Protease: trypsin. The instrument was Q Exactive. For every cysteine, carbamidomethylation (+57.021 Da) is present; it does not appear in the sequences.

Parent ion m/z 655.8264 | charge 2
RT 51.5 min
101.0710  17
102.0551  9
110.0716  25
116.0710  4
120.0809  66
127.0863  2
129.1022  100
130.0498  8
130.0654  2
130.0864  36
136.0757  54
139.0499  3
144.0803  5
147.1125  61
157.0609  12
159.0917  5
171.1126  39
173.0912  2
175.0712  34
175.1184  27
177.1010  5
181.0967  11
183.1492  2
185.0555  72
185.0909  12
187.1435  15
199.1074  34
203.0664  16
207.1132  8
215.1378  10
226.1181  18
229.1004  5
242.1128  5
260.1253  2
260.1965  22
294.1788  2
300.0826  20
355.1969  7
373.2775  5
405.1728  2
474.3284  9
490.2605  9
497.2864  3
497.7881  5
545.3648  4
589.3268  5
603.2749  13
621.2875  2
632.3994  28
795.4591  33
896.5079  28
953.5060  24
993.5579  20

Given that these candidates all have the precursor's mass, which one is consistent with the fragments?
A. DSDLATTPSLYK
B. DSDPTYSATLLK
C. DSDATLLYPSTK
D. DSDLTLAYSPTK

Pick B, DSDPTYSATLLK.

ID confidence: 99%
Peak annotations: 129.10 -> y1-H2O, 130.09 -> y1-NH3, 136.08 -> Imm-Y, 147.11 -> y1, 171.11 -> PT-CO internal, 173.09 -> AT internal, 175.07 -> a2, 181.10 -> PT-H2O internal, 185.06 -> b2-H2O, 187.14 -> TL-CO internal, 199.11 -> PT internal, 203.07 -> b2, 215.14 -> TL internal, 242.11 -> SAT-H2O internal, 260.13 -> SAT internal, 260.20 -> y2, 300.08 -> b3-H2O, 373.28 -> y3, 474.33 -> y4, 497.29 -> y9^2, 545.36 -> y5, 621.29 -> PTYSAT internal, 632.40 -> y6, 795.46 -> y7, 896.51 -> y8, 993.56 -> y9